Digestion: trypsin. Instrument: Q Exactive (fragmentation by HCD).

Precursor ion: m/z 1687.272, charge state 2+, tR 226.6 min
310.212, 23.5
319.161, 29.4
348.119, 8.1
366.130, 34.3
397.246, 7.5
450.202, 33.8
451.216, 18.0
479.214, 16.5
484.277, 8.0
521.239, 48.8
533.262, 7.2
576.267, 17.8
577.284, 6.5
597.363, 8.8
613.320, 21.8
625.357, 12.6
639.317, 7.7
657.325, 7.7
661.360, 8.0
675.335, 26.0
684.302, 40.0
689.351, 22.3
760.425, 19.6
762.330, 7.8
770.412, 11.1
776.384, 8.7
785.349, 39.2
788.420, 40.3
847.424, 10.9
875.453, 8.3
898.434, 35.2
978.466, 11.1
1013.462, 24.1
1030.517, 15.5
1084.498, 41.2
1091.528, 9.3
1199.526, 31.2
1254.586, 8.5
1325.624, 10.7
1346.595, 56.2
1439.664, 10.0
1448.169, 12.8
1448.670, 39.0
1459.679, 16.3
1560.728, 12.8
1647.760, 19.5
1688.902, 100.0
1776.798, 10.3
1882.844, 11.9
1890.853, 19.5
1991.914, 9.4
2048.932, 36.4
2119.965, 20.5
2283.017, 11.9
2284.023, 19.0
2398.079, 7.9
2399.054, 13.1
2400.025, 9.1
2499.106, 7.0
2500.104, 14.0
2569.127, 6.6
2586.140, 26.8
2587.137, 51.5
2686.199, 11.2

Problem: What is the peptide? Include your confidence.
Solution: YSDLPLVSTDYAGTNESTIFDADLTYAMGDK
ID confidence: firm

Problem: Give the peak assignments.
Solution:
1346.595,y12
2587.137,y24 M+1
521.239,y5
1084.498,y10
788.420,b7
684.302,y6
785.349,y7
1448.670,y27(2+) M+1
2048.932,y19
898.434,y8
366.130,b3
450.202,y4
1199.526,y11
319.161,y3
2586.140,y24
1013.462,y9
310.212,int. PLV
689.351,b6
613.320,int. PLVSTD
2119.965,y20
760.425,a7
1647.760,y15
1890.853,y17
2284.023,y21 M+1
451.216,a4
576.267,b5
479.214,b4
1459.679,y13
2500.104,y23 M+1
1560.728,y14
1448.169,y27(2+)
2283.017,y21
770.412,b7-18
1325.624,b12
1776.798,y16
1439.664,y27-17(2+)
1091.528,b10
1254.586,b11
875.453,b8
348.119,b3-18
661.360,a6
397.246,int. PLVS
2499.106,y23